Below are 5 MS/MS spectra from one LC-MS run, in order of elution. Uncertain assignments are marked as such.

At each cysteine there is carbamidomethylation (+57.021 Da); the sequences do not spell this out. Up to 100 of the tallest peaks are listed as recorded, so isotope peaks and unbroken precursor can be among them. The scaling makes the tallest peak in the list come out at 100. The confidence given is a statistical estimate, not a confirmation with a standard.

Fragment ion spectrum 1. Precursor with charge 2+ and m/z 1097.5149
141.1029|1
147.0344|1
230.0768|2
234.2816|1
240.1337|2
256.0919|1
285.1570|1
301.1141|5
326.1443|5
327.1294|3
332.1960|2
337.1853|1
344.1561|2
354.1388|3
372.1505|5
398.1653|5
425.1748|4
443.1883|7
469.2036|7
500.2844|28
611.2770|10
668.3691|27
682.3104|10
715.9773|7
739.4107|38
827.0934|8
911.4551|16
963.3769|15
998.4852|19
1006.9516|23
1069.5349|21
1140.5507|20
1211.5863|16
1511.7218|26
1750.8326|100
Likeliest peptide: no confident match
Measured neutral mass: 2193.015 Da

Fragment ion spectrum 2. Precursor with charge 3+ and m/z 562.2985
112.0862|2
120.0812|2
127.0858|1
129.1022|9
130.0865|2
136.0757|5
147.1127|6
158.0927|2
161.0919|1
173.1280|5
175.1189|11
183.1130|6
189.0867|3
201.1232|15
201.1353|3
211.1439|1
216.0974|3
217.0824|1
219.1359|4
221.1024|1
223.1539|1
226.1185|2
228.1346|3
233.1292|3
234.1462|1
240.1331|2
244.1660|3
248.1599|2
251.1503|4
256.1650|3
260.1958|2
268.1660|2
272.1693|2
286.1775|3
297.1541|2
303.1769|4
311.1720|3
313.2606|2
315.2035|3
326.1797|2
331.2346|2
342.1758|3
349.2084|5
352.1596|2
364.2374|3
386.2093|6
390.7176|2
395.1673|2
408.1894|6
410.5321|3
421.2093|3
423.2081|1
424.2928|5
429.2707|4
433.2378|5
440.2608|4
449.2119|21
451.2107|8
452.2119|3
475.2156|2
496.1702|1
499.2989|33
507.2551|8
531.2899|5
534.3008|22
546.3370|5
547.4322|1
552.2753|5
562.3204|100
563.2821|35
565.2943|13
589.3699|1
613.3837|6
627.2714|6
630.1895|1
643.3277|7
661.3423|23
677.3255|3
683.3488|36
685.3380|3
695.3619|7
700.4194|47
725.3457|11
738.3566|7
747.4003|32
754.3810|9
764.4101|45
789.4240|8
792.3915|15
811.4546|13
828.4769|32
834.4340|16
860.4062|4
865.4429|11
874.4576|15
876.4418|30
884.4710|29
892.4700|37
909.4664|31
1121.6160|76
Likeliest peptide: unidentified
Measured neutral mass: 1683.874 Da

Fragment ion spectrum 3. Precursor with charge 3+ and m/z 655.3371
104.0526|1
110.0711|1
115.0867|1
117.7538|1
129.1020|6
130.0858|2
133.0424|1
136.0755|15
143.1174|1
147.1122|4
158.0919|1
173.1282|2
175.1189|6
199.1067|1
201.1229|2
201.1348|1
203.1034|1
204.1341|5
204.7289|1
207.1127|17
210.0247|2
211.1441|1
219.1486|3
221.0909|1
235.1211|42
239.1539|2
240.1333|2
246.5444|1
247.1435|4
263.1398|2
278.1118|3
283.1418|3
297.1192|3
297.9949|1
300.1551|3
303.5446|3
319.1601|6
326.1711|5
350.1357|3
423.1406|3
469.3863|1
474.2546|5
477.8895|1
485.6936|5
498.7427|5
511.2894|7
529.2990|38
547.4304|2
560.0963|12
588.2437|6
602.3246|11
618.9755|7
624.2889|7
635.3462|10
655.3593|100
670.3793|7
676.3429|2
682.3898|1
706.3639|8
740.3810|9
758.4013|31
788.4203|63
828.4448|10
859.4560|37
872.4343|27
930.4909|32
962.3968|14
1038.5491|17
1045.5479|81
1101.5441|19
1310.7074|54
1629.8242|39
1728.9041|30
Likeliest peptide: no peptide assigned
Measured neutral mass: 1962.989 Da

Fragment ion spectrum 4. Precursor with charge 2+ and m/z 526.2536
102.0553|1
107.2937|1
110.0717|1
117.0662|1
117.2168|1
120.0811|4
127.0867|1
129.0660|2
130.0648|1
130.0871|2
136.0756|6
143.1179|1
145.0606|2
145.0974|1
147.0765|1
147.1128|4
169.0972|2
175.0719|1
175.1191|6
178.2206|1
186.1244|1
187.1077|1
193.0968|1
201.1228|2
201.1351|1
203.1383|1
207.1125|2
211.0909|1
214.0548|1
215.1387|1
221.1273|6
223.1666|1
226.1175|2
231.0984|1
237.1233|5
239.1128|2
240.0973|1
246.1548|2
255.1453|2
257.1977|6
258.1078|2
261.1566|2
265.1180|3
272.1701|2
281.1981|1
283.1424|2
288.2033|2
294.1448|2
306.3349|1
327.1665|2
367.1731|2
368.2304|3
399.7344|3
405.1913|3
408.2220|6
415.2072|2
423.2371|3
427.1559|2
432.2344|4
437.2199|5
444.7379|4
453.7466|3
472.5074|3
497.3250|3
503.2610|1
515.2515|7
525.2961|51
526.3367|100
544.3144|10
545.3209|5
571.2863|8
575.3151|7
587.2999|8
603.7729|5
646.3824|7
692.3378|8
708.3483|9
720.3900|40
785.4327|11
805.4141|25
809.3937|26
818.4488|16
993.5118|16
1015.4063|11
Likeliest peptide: none found
Measured neutral mass: 1050.493 Da

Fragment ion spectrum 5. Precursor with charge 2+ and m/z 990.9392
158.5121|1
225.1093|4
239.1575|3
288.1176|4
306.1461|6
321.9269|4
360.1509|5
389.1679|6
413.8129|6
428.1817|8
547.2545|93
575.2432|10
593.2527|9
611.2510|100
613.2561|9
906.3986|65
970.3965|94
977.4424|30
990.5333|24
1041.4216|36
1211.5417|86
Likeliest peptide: no reliable match
Measured neutral mass: 1979.864 Da

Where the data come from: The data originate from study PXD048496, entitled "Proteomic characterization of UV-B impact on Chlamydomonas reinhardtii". This sample is of Chlamydomonas reinhardtii origin. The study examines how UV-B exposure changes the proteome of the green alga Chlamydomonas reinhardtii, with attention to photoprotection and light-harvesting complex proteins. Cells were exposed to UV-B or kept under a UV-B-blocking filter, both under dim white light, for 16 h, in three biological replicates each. The sample: material: cells, membrane-enriched pellet; treatment: UV-B; time: 16 h; medium: High Salt Medium. Proteolytic enzyme: trypsin. Instrument | Q Exactive HF.